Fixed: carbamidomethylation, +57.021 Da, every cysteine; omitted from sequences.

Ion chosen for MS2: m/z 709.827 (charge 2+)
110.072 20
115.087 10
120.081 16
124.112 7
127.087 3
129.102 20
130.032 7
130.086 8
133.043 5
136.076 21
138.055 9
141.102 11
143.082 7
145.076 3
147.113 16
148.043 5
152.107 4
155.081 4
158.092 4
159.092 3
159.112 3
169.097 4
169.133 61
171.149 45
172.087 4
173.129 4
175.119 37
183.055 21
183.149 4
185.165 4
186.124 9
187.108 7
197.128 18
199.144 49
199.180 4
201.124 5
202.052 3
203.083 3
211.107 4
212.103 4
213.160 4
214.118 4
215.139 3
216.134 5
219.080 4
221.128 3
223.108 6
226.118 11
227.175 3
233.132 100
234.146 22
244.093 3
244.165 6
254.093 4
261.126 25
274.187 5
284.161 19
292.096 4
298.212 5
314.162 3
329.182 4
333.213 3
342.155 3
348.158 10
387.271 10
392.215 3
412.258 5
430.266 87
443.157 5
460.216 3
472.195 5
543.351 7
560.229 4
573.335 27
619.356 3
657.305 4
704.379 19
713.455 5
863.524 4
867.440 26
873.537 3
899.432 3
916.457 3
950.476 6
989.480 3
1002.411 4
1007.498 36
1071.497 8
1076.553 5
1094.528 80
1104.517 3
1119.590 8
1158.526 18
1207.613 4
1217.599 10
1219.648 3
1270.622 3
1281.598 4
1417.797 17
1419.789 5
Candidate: M[+15.9949]ISGM[+15.9949]YMGELVR (99%)
Molecular formula: C59H99N15O19S3
Monoisotopic mass: 1417.6404 Da
Matched intensity: 41%
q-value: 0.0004
Neutral mass: 1417.639 Da
Stretches of unproven order: M1-I2, G4-M5, G8-E9
Assignments: y1 175.119 | y2 274.187 | y3 387.271 | y5 573.335 | y6 704.379 | y7 867.440 | y9 1071.497 | y10 1158.526 | b2 261.126 | b3 348.158 | y1-NH3 158.092 | y8-CH4SO 950.476 | y9-CH4SO 1007.498 | y10-CH4SO 1094.528 | y11-CH4SO 1207.613 | b2-CH4SO 197.128 | b3-CH4SO 284.161 | a2 233.132 | int(SGM[+15.9949]) 292.096 | imm Y 136.076

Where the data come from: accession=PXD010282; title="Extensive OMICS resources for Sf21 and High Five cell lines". Species in the dataset: Spodoptera frugiperda and Trichoplusia ni. The sample: strain: Sf21; material: cells; extract: tryptic peptides, high pH reversed-phase prefractionated; method: MaxQuant Andromeda peak list, HCD FTMS. Protease used: trypsin. Multiply charged fragments may be listed at their singly charged m/z, since the data were charge-deconvoluted.